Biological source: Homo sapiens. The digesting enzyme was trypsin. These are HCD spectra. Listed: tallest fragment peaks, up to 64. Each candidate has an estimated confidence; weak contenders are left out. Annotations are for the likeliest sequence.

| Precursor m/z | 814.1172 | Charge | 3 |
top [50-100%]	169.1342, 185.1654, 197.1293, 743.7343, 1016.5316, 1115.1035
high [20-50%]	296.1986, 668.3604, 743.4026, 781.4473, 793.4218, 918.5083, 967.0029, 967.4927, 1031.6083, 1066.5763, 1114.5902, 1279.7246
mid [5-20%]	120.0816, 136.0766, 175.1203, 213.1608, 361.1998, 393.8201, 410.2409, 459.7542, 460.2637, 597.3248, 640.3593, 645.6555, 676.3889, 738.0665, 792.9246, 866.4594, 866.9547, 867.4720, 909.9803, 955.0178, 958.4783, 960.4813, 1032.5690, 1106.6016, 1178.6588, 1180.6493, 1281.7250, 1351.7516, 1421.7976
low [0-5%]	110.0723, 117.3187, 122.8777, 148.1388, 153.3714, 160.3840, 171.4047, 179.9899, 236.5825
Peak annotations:
110.0723	imm. H
120.0816	imm. F
136.0766	imm. Y
169.1342	internal PV-CO
175.1203	y1
185.1654	a2
197.1293	internal PV
213.1608	b2
296.1986	internal PVV
361.1998	y2
410.2409	internal PVVN
459.7542	y7 2+
460.2637	y3
597.3248	y4
640.3593	y10 2+
668.3604	y5
743.4026	y19 3+
743.7343	y19 3+ isotope
781.4473	y6
792.9246	y13 2+
866.4594	y14 2+
866.9547	y14 2+ isotope
909.9803	y15 2+
918.5083	y7
958.4783	y16-NH3 2+
967.0029	y16 2+
1016.5316	y17 2+
1031.6083	y8
1114.5902	y19 2+
1178.6588	y9
1279.7246	y10
1421.7976	y12
Matches:
1. VIPVVNSFYAATFLHLAHVWR | firm, 99%
Modified residues: none
Bonds covered: 17 of 20